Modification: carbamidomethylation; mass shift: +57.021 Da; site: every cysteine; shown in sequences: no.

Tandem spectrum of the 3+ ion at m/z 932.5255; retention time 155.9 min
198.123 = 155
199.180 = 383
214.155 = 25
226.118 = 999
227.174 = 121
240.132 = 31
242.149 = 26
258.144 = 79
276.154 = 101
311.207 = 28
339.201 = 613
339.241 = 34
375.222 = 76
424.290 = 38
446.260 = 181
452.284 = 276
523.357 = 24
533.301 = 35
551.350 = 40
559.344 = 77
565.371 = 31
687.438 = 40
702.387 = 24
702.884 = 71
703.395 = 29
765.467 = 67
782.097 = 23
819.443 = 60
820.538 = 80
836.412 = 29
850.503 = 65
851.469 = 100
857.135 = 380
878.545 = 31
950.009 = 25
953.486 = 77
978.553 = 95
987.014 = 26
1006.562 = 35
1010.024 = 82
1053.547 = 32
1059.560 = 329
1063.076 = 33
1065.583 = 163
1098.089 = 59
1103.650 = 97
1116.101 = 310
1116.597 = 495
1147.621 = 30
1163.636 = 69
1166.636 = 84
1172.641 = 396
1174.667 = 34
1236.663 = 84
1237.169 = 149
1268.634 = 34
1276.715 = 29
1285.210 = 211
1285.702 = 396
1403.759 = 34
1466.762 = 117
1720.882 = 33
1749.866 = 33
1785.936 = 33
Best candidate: LIPQLIVIRPADGNETSGAYKIAVEK (very high)
Modified residues: none
Theoretical neutral mass: 2794.5593 Da
Mass error: -1.6 ppm
Intensity explained: 85%
Cleavages seen: 18 of 25
Order not fixed by the main ion series: P10-D12, G13-E15, G18-A19, E25-K26
Annotated peaks: 226.12 [PQ internal]; 339.20 [IPQ internal]; 1116.60 [y21^2+ isotope]; 1172.64 [y22^2+]; 1285.70 [y24^2+ isotope]; 199.18 [a2]; 857.14 [y24^3+]; 1059.56 [y20^2+]; 1116.10 [y21^2+]; 452.28 [b4]; 1285.21 [y24^2+]; 446.26 [y4]; 1065.58 [y10]; 198.12 [PQ-CO internal]; 1237.17 [y23^2+ isotope]; 227.17 [b2]; 1466.76 [y14]; 276.15 [y2]; 978.55 [y9]; 1236.66 [y23^2+]; 1166.64 [y11]; 1010.02 [y19^2+]; 258.14 [y2-H2O]; 559.34 [y5]; 953.49 [y18^2+]; 375.22 [y3]; 1163.64 [y22-H2O^2+]; 850.50 [y7]; 687.44 [y6]; 551.35 [PQLIV internal]; 424.29 [a4]; 533.30 [y10^2+]; 1749.87 [y17]; 565.37 [b5]; 242.15 [QL internal]; 214.16 [QL-CO internal]

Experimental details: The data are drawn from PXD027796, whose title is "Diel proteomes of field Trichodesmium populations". Hand-picked colonies rinsed in filtered seawater, collected on 0.2 µm filters and flash frozen; SDS protein extraction, tube-gel trypsin digestion; 4 h C18 nanoLC gradient on a Q Exactive HF, MS1 m/z 380-1280, data-dependent acquisition. The proteins had been digested by trypsin. Acquired on Q Exactive HF.